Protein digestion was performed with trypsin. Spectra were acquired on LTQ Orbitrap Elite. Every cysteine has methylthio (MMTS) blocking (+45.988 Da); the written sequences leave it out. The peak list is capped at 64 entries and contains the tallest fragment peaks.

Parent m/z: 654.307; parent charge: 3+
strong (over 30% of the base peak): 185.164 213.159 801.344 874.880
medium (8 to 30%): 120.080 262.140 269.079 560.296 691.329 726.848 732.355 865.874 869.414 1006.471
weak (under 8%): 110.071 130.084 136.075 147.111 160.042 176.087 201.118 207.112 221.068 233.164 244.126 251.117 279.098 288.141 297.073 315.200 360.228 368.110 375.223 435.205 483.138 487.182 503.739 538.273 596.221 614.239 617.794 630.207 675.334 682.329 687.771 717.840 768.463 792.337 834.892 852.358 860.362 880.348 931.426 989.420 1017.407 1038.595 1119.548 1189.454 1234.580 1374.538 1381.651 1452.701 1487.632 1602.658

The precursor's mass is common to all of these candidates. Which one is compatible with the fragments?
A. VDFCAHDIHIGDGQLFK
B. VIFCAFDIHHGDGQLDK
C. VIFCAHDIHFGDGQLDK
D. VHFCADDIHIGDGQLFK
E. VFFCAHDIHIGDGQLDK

Answer: B (VIFCAFDIHHGDGQLDK). For the b and y ions, the match counts are 2 for A, 22 for B, 15 for C, 2 for D and 8 for E.

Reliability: 99%
Peak labels:
y15++	874.880
a2+	185.164
y14++	801.344
b2+	213.159
y13++	726.848
imm(F)	120.080
y8+	869.414
y12++	691.329
y5+	560.296
y9+	1006.471
y2+	262.140
y7+	732.355
internal FC-CO	269.079
y15-H2O++	865.874
internal FC	297.073
y16++	931.426
y11++	617.794
internal FCA	368.110
y1+	147.111
y9++	503.739
y3+	375.223
y11+	1234.580
y10+	1119.548
internal CAFD	483.138
b3+	360.228
y14-H2O++	792.337
imm(H)	110.071
y1-NH3+	130.084
y8++	435.205
y2-H2O+	244.126
y13-H2O++	717.840
y12+	1381.651
y6+	675.334
y13+	1452.701
y12-H2O++	682.329